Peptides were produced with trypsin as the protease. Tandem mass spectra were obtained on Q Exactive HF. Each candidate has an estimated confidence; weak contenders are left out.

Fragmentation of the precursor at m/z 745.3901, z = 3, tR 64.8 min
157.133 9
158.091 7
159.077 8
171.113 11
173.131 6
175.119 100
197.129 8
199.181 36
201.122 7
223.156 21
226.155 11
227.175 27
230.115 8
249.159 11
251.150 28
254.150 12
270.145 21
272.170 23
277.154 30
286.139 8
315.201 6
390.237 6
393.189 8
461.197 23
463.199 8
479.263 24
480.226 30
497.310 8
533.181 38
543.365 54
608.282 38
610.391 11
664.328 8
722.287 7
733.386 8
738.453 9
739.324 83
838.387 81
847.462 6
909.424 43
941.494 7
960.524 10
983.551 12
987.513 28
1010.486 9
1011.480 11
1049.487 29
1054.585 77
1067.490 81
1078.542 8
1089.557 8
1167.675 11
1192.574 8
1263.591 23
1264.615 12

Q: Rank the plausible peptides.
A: KPTGIIGASTGAIGTAVMQSSMR - 0.99

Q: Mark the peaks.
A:
| m/z | ion |
|---|---|
| 158.09 | y1-NH3 |
| 159.08 | internal-TG |
| 171.11 | internal-GI |
| 175.12 | y1 |
| 199.18 | internal-II-CO |
| 226.16 | b2 |
| 227.18 | internal-II |
| 230.12 | internal-TGA |
| 249.16 | b5^2 |
| 393.19 | y3 |
| 463.20 | y4-NH3 |
| 480.23 | y4 |
| 497.31 | b5 |
| 608.28 | y5 |
| 610.39 | b6 |
| 722.29 | y6-NH3 |
| 738.45 | b8 |
| 739.32 | y6 |
| 838.39 | y7 |
| 909.42 | y8 |
| 983.55 | b11 |
| 1010.49 | y9 |
| 1049.49 | y10-H2O |
| 1054.59 | b12 |
| 1067.49 | y10 |
| 1167.68 | b13 |

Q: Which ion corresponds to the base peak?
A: m/z: 175.119 | Ion: y1 | Description: the last residue (R), charge 1+

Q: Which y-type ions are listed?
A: y1, y3, y4, y5, y6, y7, y8, y9 and y10.

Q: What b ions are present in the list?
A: b2, b5, b6, b8, b11, b12 and b13.